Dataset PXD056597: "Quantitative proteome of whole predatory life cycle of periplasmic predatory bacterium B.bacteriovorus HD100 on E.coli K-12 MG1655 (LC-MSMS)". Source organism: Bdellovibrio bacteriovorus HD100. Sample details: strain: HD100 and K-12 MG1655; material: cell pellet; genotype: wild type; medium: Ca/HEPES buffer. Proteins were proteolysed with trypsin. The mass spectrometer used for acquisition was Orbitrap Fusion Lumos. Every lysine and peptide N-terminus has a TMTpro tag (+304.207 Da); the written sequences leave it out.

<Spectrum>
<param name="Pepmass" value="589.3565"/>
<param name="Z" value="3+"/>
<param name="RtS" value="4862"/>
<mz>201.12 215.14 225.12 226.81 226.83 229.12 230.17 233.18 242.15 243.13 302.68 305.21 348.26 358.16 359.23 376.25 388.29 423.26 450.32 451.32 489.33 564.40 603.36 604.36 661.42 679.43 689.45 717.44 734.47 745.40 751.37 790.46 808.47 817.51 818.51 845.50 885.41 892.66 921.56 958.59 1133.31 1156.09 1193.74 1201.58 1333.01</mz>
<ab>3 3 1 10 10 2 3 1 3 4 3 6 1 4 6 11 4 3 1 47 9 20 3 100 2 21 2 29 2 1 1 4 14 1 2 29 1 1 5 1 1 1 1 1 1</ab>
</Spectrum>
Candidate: AIDIQLEDLK (very high, 99%)
Chemical formula: C67[13C]14H138N14[15N]4O24
Theoretical neutral mass: 1765.0482 Da
Precursor mass error: -0.3 ppm
Matched intensity: 85%
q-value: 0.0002
From protein: Phosphate-specific transport system accessory protein PhoU (phoU, Q6MP49)
Taxon: Bdellovibrio bacteriovorus
Observed mass: 1765.048 Da
Order taken from the database: none
Fragment annotation: 451.32 = y1; 564.40 = y2; 679.43 = y3; 808.47 = y4; 921.56 = y5; 376.25 = b1; 489.33 = b2; 604.36 = b3; 717.44 = b4; 845.50 = b5; 958.59 = b6; 661.42 = y3-H2O; 790.46 = y4-H2O; 348.26 = a1; 689.45 = a4; 817.51 = a5; 201.12 = internal ID-CO; 215.14 = internal LE-CO; 225.12 = internal LE-H2O; 229.12 = internal ID; 242.15 = internal IQ; 243.13 = internal LE; 358.16 = internal LED; 305.21 = cleaved tag